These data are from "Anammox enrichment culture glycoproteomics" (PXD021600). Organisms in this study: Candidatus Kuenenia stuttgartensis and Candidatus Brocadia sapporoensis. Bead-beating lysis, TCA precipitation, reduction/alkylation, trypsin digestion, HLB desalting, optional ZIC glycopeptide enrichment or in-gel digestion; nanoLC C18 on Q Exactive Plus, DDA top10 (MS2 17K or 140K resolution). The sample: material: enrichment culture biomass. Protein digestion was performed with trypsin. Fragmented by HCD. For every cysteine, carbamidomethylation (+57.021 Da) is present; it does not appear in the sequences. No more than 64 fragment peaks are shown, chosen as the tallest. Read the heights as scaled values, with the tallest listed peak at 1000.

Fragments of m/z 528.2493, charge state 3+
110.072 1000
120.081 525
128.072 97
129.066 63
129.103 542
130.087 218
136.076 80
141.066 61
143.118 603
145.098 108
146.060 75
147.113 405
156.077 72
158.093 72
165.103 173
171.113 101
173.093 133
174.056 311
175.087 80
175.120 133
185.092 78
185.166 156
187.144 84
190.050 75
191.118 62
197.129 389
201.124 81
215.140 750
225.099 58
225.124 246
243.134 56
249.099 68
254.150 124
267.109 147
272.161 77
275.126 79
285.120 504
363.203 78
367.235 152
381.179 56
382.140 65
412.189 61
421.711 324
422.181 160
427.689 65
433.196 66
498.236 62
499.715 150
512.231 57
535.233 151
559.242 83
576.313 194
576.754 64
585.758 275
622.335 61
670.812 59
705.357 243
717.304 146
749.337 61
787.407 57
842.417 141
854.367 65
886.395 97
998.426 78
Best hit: ELGITAGSHSAHHHE
Reliability: 0.99
Elemental formula: C66H99N23O23; Theoretical neutral mass: 1581.7284 Da; Matched intensity: 38%; Bonds covered: 9 of 14; Precursor neutral mass: 1581.726 Da; Stretches of unproven order: E1-L2, G3-I4, G7-S8, S10-A11, H14-E15
Fragment assignments: 110.07 is imm(H), 215.14 is a2+, 225.12 is b2-H2O+, 243.13 is b2+, 267.11 is y2-H2O+, 272.16 is a3+, 285.12 is y2+, 412.19 is int HHH, 422.18 is y3+, 427.69 is y7++, 433.20 is int HSAH, 499.72 is y9++, 535.23 is y10++, 559.24 is y4+, 576.75 is y11-H2O++, 585.76 is y11++, 670.81 is y13++, 717.30 is y6+, 854.37 is y7+, 998.43 is y9+